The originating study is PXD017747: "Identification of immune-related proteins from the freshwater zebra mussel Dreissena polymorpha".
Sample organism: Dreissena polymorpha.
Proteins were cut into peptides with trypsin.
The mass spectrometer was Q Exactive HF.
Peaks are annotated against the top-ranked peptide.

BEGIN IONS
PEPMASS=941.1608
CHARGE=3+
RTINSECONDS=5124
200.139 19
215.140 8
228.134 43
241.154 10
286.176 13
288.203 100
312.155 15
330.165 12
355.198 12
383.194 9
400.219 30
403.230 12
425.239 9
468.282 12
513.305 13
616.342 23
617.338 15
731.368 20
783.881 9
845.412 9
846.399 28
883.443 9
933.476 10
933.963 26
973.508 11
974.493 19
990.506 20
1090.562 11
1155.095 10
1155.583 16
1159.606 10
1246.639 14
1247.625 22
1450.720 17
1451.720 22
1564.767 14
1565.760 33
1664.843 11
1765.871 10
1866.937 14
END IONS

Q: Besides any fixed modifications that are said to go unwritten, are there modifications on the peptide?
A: Yes, namely deamidation on N13.

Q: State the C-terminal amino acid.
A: Arginine (R).

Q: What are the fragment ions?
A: 288.20 is y2, 403.23 is y3, 616.34 is y5, 731.37 is y6, 845.41 is y7, 973.51 is y8, 1159.61 is y10, 1246.64 is y11, 1450.72 is y13, 1565.76 is y14, 1765.87 is y16, 883.44 is y16^2, 1866.94 is y17, 933.96 is y17^2, 990.51 is y18^2, 1090.56 is y20^2, 1155.10 is y21^2, 286.18 is b3, 400.22 is b4, 513.31 is b5, 383.19 is b4-NH3, 200.14 is LN-CO internal, 215.14 is IT internal, 228.13 is LN internal, 312.16 is IES-H2O internal, 330.17 is IES internal, 1451.72 is y13 13C

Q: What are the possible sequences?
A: TALNIESLITTVN(deam)GFSSVKNDVNDIR
Probability: 0.90

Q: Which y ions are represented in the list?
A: y2, y3, y5, y6, y7, y8, y10, y11, y13, y14, y16, y17, y18, y20 and y21.

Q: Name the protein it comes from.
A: Fibrinogen C-terminal domain-containing protein (DPMN_008971, A0A9D4RXT6), residues 103 to 128.